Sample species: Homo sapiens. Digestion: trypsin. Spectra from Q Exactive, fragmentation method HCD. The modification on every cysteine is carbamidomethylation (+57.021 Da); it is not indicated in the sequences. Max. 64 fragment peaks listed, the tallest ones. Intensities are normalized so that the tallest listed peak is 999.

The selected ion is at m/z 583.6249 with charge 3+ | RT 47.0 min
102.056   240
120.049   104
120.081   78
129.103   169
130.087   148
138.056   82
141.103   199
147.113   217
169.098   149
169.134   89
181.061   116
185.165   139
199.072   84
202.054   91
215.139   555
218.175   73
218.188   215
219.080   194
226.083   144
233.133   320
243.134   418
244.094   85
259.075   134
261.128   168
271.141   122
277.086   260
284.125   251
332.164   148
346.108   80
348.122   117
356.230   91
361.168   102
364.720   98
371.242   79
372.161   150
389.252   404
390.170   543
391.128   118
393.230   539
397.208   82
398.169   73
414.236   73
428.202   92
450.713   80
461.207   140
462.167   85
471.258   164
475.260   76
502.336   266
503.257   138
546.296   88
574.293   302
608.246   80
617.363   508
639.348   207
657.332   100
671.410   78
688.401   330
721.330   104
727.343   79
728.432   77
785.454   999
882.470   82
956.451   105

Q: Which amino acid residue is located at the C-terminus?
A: Lysine, K.

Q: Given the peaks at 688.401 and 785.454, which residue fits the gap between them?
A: Observed 97.053, residue mass 97.053, matched to proline (P).

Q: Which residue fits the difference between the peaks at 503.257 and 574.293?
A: Measured gap 71.036 versus residue mass 71.037: a match to alanine (A).

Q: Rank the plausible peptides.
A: LEM[+15.9949]IAM[+15.9949]ENPADLK[+114.0429]K
Est. probability: 0.99

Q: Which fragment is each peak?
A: 147.113: y1; 389.252: y2; 502.336: y3; 617.363: y4; 688.401: y5; 785.454: y6; 393.230: y6^2; 243.134: b2; 390.170: b3; 503.257: b4; 574.293: b5; 721.330: b6; 129.103: y1-H2O; 130.087: y1-NH3; 371.242: y2-H2O; 882.470: y7-NH3; 372.161: b3-H2O; 657.332: b6-CH4SO; 215.139: a2; 475.260: a4; 546.296: a5; 141.103: internal PA-CO; 169.098: internal PA; 219.080: internal AM[+15.9949]; 226.083: internal EN-H2O; 233.133: internal M[+15.9949]I-CO; 244.094: internal EN; 259.075: internal EM[+15.9949]-H2O; 261.128: internal M[+15.9949]I; 277.086: internal EM[+15.9949]; 284.125: internal PAD; 332.164: internal M[+15.9949]IA; 348.122: internal AM[+15.9949]E; 356.230: internal LK[+114.0429]; 391.128: internal M[+15.9949]EN; 397.208: internal PADL; 398.169: internal NPAD; 461.207: internal EM[+15.9949]IA; 462.167: internal AM[+15.9949]EN; 471.258: internal DLK[+114.0429]; 639.348: internal PADLK[+114.0429]; 102.056: imm(E)